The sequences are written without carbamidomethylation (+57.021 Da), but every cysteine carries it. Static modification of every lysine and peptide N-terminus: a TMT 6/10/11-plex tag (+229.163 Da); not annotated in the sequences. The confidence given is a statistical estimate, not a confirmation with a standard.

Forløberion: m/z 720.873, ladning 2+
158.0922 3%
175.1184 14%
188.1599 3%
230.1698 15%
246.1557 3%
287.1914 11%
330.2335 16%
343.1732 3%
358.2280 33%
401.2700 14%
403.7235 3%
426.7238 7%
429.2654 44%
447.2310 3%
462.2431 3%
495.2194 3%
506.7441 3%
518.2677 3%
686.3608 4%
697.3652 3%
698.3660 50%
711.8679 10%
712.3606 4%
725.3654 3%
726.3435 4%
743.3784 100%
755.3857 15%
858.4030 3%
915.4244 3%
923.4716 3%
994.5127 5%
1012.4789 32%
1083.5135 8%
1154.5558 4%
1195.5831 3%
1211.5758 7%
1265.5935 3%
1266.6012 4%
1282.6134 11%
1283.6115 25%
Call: GAAPGDGPAASNAR [confident, 99%]
Modified residues: only the fixed ones
Calculated monoisotopic mass: 1439.7320 Da
Explained intensity: 85%
Bond coverage: 11 of 13
Source protein: Signal transducer and activator of transcription (STAT6, A0A8V1A4W2)
Location: 286-299
Species: Gallus gallus
Observed mass: 1439.731 Da
Peaks accounted for: 158.0922 y1-17 | 175.1184 y1 | 230.1698 tag ion | 246.1557 y2 | 287.1914 b1 | 330.2335 a2 | 343.1732 y3-17 | 358.2280 b2 | 401.2700 a3 | 429.2654 b3 | 447.2310 y4 | 495.2194 int PGDGPA | 506.7441 y11^2 | 518.2677 y5 | 686.3608 y7 | 698.3660 b6 | 711.8679 precursor-18^2 | 712.3606 precursor-17^2 | 725.3654 y8-18 | 743.3784 y8 | 755.3857 b7 | 858.4030 y9 | 915.4244 y10 | 923.4716 b9 | 994.5127 b10 | 1012.4789 y11 | 1083.5135 y12 | 1154.5558 y13 | 1195.5831 b12

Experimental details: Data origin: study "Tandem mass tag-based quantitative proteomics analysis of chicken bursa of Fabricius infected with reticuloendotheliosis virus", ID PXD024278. Origin (species): Gallus gallus. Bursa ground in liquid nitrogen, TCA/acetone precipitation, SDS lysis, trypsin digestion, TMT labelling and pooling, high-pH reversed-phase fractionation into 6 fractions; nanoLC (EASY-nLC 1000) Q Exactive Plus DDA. Conditions of this sample: strain: specific-pathogen-free chicken; material: bursa of Fabricius; fraction: 5. Protease used: trypsin. The instrument in this experiment was Q Exactive Plus; ions were fragmented by HCD.